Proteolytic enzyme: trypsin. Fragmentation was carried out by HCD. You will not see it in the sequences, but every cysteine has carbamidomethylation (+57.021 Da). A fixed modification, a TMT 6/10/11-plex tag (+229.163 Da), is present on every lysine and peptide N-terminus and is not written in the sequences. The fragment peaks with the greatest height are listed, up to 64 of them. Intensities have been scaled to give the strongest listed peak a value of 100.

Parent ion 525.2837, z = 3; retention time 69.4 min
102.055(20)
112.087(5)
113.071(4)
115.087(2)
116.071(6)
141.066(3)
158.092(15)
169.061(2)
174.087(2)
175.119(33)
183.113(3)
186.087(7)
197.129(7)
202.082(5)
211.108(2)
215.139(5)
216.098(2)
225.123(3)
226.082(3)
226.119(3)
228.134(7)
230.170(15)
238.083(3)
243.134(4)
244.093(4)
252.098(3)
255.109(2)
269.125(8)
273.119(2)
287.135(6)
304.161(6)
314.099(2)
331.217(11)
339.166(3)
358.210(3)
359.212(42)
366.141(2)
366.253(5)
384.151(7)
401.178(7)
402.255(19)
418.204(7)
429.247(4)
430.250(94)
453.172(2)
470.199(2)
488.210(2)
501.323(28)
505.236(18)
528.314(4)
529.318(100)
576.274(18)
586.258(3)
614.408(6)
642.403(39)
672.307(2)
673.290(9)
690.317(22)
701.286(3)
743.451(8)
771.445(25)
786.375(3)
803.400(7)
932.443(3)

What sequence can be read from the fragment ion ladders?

The precursor, m/z 525.2837 with charge state 3+, has neutral mass 1572.829 Da.

y ions: C-terminus first, starting mass water plus a proton (19.018):
y1 175.119: +156.101 = R
y2 304.161: +129.042 = E
y3 418.204: +114.043 = N
y4 505.236: +87.032 = S
y5 576.274: +71.038 = A
y6 690.317: +114.043 = N
y7 803.400: +113.083 = L/I
y8 932.443: +129.043 = E
Interval from the last y ion to the full peptide (MH+): 641.39 = an unresolved gap

b series from the N-terminal end, starting value H+ (1.007):
b1 359.212: +358.205 = E with the terminal +229.16
b2 430.250: +71.038 = A
b3 529.318: +99.068 = V
b4 642.403: +113.085 = L/I
b5 771.445: +129.042 = E

So the match is EAVLELNASNER, and its mass works out to 1572.831 Da. The masses do not tell L from I, so that choice is not read from the ladders.

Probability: 0.99
Peak identities:
102.055 → E immonium
112.087 → R-NH3 immonium
158.092 → y1-NH3
174.087 → int(SN-CO)
175.119 → y1
186.087 → int(NA)
202.082 → int(SN)
215.139 → int(LE-CO)
216.098 → int(NE-CO)
225.123 → int(LE-H2O)
226.082 → int(NE-H2O)
228.134 → int(LN)
230.170 → cleaved tag
243.134 → int(LE)
244.093 → int(NE)
255.109 → int(NAS-H2O)
273.119 → int(NAS)
287.135 → y2-NH3
304.161 → y2
331.217 → a1
359.212 → b1
401.178 → y3-NH3
402.255 → a2
418.204 → y3
430.250 → b2
488.210 → y4-NH3
501.323 → a3
505.236 → y4
529.318 → b3
576.274 → y5
614.408 → a4
642.403 → b4
672.307 → y6-H2O
673.290 → y6-NH3
690.317 → y6
743.451 → a5
771.445 → b5
786.375 → y7-NH3
803.400 → y7
932.443 → y8